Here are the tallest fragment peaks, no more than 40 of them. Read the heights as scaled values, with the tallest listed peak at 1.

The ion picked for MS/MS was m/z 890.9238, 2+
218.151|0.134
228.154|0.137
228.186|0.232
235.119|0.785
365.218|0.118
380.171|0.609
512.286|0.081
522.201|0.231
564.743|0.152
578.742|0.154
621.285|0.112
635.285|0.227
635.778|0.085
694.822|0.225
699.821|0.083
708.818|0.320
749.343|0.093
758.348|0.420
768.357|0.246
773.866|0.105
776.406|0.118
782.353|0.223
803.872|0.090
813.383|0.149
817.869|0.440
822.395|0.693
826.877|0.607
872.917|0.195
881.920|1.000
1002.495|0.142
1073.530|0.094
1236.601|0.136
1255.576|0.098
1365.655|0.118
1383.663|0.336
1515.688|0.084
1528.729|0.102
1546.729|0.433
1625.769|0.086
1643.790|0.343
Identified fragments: [(218.151, "y2"), (235.119, "b2"), (365.218, "y3"), (380.171, "b3-H2O"), (512.286, "y4"), (522.201, "b8 2+"), (578.742, "b9 2+"), (635.285, "b10 2+"), (708.818, "b11 2+"), (773.866, "y12 2+"), (782.353, "b12 2+"), (813.383, "y13-H2O 2+"), (817.869, "b13 2+"), (822.395, "y13 2+"), (881.920, "parent-H2O 2+"), (1002.495, "y8"), (1073.530, "y9"), (1236.601, "y10"), (1365.655, "y11-H2O"), (1383.663, "y11"), (1528.729, "y12-H2O"), (1546.729, "y12"), (1625.769, "y13-H2O"), (1643.790, "y13")]
Rank 1: HPYFYAPELLFFAK plus a calcium ion in place of two protons (+37.947 Da), site not determined
Probability: 90%
Alternative assignments: -
Source protein: Albumin (ALB, P02768)

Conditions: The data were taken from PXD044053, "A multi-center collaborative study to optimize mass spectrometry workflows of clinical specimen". The biological source of the sample is Homo sapiens. Protein digestion was performed with trypsin. MS/MS fragmentation: HCD.